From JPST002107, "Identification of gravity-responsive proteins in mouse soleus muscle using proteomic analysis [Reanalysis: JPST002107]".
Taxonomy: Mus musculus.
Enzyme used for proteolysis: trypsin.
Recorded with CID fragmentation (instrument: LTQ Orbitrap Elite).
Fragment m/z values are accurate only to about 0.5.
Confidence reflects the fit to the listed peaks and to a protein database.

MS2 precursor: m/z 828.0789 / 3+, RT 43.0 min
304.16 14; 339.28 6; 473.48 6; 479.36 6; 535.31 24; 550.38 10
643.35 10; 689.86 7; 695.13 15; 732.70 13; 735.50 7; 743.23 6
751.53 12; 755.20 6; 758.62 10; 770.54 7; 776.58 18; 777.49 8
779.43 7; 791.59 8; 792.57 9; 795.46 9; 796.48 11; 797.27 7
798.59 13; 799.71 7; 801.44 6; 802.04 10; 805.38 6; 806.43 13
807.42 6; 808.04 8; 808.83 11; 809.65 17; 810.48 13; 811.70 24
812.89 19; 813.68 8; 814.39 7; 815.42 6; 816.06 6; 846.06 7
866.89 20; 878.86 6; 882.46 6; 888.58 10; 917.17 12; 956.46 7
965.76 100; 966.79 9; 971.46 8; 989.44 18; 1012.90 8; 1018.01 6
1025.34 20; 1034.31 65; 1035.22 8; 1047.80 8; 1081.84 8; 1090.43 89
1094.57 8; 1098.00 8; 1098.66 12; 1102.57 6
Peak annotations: y2 +ER (304.16), y7 (888.58), y8 +T (989.44), y9 +I (1102.57), y12++ +ASK (695.13), y16++ (917.17), y17++ +P (965.76), y18++ +H (1034.31), y19+++ +K (732.70), b9 (1094.57), b19++ (1090.43), y8-H2O (971.46), b4-H2O (535.31), y6 or b6 (751.53), b15++ or y15++ (866.89)
Best hit: [Carbamidomethyl]-VMKHPTDLDASKITHGQFDER
ID confidence: long shot
Not ruled out: VMK[Carbamidomethyl]HPTDLDASKITHGQFDER [long shot]; VM[Carbamidomethyl]KHPTDLDASKITHGQFDER [long shot]; VMKH[Carbamidomethyl]PTDLDASKITHGQFDER [long shot]
Measured neutral mass: 2481.215 Da